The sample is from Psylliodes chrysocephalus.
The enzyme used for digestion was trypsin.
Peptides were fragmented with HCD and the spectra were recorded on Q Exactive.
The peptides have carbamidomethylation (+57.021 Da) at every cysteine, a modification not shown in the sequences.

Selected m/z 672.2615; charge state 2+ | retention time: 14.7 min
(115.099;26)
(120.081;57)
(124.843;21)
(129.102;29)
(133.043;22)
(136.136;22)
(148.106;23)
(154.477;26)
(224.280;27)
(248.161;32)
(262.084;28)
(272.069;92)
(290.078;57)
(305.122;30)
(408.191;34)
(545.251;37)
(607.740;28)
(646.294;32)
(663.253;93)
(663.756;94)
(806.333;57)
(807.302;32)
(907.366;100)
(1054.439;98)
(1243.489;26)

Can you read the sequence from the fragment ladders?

Precursor m/z 672.2615, charge 2+, neutral mass 1342.508 Da.

With water plus a proton (19.018) as the starting point, the y ladder from the C-terminus reads:
y2 248.161: +229.143 = possibly K + T (order not shown)
y3 408.191: +160.030 = C(+57.02)
y4 545.251: +137.060 = H
y5 646.294: +101.043 = T
y6 806.333: +160.039 = C(+57.02)
y7 907.366: +101.033 = T
y8 1054.439: +147.073 = F
Remaining mass between the last y ion and MH+: 289.08 = possibly C(+57.02) + E (order not shown)

These steps get as far as [289.08 Da]FTCTHC[229.143 Da], leaving the gaps open.

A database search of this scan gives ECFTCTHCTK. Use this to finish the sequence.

EC(cam) accounts for the 289.08 gap (calc. 289.073).
TK accounts for the 229.143 gap (calc. 229.143).
Whole peptide: calculated 1342.510 Da, measured 1342.508.

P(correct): 0.99
Fragment assignments:
- 907.366: y7
- 1054.439: y8
- 663.756: precursor-NH3^2+
- 663.253: precursor-H2O^2+
- 272.069: b2-H2O
- 120.081: imm F
- 290.078: b2
- 806.333: y6
- 545.251: y4
- 408.191: y3
- 248.161: y2
- 646.294: y5
- 129.102: y1-H2O
- 607.740: y9^2+
- 262.084: a2
- 133.043: imm C(cam)